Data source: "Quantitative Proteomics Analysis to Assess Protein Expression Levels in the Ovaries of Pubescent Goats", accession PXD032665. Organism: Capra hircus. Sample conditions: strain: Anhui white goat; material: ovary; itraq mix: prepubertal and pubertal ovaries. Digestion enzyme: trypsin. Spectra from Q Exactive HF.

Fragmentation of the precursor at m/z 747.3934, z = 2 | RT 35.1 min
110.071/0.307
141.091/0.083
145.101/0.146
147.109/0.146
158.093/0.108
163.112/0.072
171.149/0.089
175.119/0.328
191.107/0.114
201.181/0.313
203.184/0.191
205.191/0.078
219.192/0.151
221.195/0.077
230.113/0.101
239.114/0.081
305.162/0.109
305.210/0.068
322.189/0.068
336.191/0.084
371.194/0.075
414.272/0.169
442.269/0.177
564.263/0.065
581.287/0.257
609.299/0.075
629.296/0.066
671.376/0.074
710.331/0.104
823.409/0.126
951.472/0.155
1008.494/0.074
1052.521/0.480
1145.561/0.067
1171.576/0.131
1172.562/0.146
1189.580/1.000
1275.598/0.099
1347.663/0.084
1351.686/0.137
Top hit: (+304.21)-HTQLEQMFR (prob. 0.99)
Modifications: an iTRAQ 8-plex tag on the N-terminus
Chemical formula: C58[13C]7H104N19[15N]O18S
Theoretical neutral mass: 1492.7763 Da
Intensity explained: 43%
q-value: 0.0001
Protein's organism: Capra hircus
Residues the ladder does not order: Q6-M7
Identified fragments:
110.071/0.307 imm H
141.091/0.083 unknown
145.101/0.146 unknown
147.109/0.146 unknown
158.093/0.108 y(1)-NH3
163.112/0.072 unknown
171.149/0.089 unknown
175.119/0.328 y(1)
191.107/0.114 unknown
201.181/0.313 unknown
203.184/0.191 unknown
205.191/0.078 unknown
219.192/0.151 unknown
221.195/0.077 unknown
230.113/0.101 int(TQ)
239.114/0.081 unknown
305.162/0.109 y(2)-NH3
305.210/0.068 unknown
322.189/0.068 y(2)
336.191/0.084 unknown
371.194/0.075 int(QLE)
414.272/0.169 a(1)
442.269/0.177 b(1)
564.263/0.065 y(4)-NH3
581.287/0.257 y(4)
609.299/0.075 unknown
629.296/0.066 unknown
671.376/0.074 b(3)
710.331/0.104 y(5)
823.409/0.126 y(6)
951.472/0.155 y(7)
1008.494/0.074 unknown
1052.521/0.480 y(8)
1145.561/0.067 unknown
1171.576/0.131 unknown
1172.562/0.146 unknown
1189.580/1.000 unknown
1275.598/0.099 unknown
1347.663/0.084 unknown
1351.686/0.137 unknown